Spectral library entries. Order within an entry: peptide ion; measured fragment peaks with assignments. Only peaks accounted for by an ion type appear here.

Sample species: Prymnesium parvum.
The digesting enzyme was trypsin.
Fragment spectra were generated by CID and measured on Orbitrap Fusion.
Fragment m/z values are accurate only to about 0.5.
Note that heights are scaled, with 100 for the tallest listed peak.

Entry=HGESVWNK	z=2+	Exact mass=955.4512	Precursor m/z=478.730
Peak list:
147.15[14] (y1+)
159.14[11] (Imm-W)
195.07[34] (b2+)
244.09[20] (y2-NH3+)
261.13[26] (y2+)
306.16[12] (b3-H2O+)
323.97[8] (b3+)
430.18[11] (y3-NH3+)
447.15[21] (y3+)
469.73[100] (prec-H2O++)
492.26[21] (b5-H2O+)
510.19[33] (b5+)
511.30[8] (b5+ isotope)
633.28[19] (y5+)
634.41[8] (y5+ isotope)
668.26[10] (a6+)
678.20[9] (b6-H2O+)
696.30[46] (b6+)
697.32[22] (b6+ isotope)
762.38[25] (y6+)
810.33[34] (b7+)
819.44[49] (y7+)
820.41[27] (y7+ isotope)
//
Posterior probability: 99%

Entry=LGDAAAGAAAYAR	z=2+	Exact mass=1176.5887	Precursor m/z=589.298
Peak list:
246.09[13] (y2+)
286.17[15] (b3+)
400.26[12] (a5+)
409.20[36] (y3+)
428.18[31] (b5+)
480.13[21] (y4+)
499.21[69] (b6+)
551.35[32] (y5+)
556.19[16] (b7+)
580.24[79] (prec-H2O++)
679.36[100] (y7+)
750.38[81] (y8+)
769.40[17] (b10+)
821.37[31] (y9+)
//
Posterior probability: 99%

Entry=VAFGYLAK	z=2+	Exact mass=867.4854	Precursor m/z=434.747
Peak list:
143.13[17] (a2+)
147.14[5] (y1+)
171.15[46] (b2+)
201.16[5] (y2-NH3+)
218.14[3] (y2+)
318.22[7] (b3+)
375.23[2] (b4+)
425.71[16] (prec-H2O++)
494.30[3] (y4+)
551.35[13] (y5+)
552.24[5] (y5+ isotope)
698.47[100] (y6+)
699.43[55] (y6+ isotope)
722.41[4] (b7+)
723.41[2] (b7+ isotope)
769.44[11] (y7+)
770.43[7] (y7+ isotope)
//
Posterior probability: 99%

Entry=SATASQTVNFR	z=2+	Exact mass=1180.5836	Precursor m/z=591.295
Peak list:
175.14[6] (y1+)
260.17[9] (b3+)
313.16[15] (b4-H2O+)
322.19[12] (y2+)
331.18[7] (b4+)
436.30[20] (y3+)
512.29[18] (y9++)
535.35[14] (y4+)
546.24[11] (b6+)
582.31[100] (prec-H2O++)
636.37[13] (y5+)
728.44[8] (b8-H2O+)
764.40[9] (y6+)
851.42[26] (y7+)
860.37[10] (b9+)
//
Posterior probability: 99%

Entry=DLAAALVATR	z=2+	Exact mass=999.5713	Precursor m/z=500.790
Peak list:
175.13[15] (y1+)
201.12[37] (a2+)
229.13[48] (b2+)
276.18[100] (y2+)
300.21[43] (b3+)
343.21[5] (a4+)
347.21[83] (y3+)
371.24[53] (b4+)
372.18[11] (b4+ isotope)
442.25[62] (b5+)
443.20[16] (b5+ isotope)
446.31[84] (y4+)
447.27[17] (y4+ isotope)
491.75[69] (prec-H2O++)
555.28[66] (b6+)
556.28[20] (b6+ isotope)
559.36[71] (y5+)
560.39[18] (y5+ isotope)
630.47[55] (y6+)
631.43[30] (y6+ isotope)
654.41[59] (b7+)
655.31[21] (b7+ isotope)
701.43[45] (y7+)
702.42[20] (y7+ isotope)
725.42[63] (b8+)
726.38[28] (b8+ isotope)
772.50[56] (y8+)
773.52[25] (y8+ isotope)
826.50[15] (b9+)
827.48[5] (b9+ isotope)
//
Posterior probability: 99%